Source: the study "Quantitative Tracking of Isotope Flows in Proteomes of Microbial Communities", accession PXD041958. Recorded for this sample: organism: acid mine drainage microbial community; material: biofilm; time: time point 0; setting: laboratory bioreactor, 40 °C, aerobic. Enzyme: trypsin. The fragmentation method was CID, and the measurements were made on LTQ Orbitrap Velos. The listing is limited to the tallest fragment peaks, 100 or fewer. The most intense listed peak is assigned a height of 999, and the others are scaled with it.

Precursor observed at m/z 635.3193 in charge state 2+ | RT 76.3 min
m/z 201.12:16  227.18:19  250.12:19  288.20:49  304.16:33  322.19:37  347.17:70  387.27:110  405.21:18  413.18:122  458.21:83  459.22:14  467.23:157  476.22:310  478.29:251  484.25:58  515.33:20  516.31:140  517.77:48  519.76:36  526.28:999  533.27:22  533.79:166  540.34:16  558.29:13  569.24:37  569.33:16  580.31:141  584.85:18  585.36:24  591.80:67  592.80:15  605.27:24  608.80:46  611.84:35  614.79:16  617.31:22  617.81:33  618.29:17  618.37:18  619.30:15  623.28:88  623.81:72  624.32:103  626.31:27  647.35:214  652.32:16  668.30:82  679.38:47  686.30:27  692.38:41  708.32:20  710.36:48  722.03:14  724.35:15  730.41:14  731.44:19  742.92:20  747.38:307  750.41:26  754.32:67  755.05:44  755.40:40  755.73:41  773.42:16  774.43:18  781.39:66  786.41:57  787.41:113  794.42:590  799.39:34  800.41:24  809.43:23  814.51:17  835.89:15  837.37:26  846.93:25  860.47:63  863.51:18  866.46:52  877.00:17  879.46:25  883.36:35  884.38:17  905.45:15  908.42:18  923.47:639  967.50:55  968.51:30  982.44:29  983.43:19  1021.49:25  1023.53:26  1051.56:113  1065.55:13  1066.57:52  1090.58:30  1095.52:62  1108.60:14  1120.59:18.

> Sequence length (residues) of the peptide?
The peptide is 10 residues long.

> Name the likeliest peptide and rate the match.
SMKEFMEVLR [very high]

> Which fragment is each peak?
288.20: y2
387.27: y3
516.31: y4
647.35: y5
794.42: y6
923.47: y7
1051.56: y8
526.28: y8(2+)
591.80: y9(2+)
347.17: b3
476.22: b4
623.28: b5
754.32: b6
883.36: b7
982.44: b8
1095.52: b9
905.45: y7-H2O
517.77: y8-NH3(2+)
458.21: b4-H2O
605.27: b5-H2O

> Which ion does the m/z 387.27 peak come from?
m/z 387.27 represents y3, namely the last 3 residues (VLR), charge 1+.